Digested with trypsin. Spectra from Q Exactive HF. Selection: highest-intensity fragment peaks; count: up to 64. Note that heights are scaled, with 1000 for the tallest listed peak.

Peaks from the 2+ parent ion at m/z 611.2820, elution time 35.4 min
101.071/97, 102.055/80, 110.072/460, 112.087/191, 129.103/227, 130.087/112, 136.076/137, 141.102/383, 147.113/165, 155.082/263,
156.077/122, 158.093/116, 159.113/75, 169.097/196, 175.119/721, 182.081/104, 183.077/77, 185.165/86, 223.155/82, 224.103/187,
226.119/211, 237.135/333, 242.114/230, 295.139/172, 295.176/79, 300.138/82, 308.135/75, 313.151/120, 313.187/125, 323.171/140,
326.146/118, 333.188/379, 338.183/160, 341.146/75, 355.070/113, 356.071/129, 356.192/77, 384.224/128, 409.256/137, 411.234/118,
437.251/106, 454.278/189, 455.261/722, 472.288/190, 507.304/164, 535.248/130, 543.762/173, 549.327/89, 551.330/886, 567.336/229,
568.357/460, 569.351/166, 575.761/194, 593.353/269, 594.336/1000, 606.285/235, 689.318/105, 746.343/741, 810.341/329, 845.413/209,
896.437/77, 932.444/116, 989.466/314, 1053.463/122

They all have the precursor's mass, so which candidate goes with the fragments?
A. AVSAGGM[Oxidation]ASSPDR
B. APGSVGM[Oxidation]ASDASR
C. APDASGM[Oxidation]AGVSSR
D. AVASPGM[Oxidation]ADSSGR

APGSVGM[Oxidation]ASDASR, choice B.

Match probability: 0.99
Annotation: y8-64 (746.343) | y1 (175.119) | a2 (141.102) | y3 (333.188) | y8 (810.341) | y11-64 (989.466) | y6 (606.285) | internal-PGS (242.114) | b3 (226.119) | y9-64 (845.413) | b2 (169.097) | y12^2 (575.761) | imm. R-17 (112.087) | internal-PGS-18 (224.103) | y12-64^2 (543.762) | b4-18 (295.139) | y5 (535.248) | y11 (1053.463) | b4 (313.151) | y1-17 (158.093) | y10-64 (932.444) | y7-64 (689.318)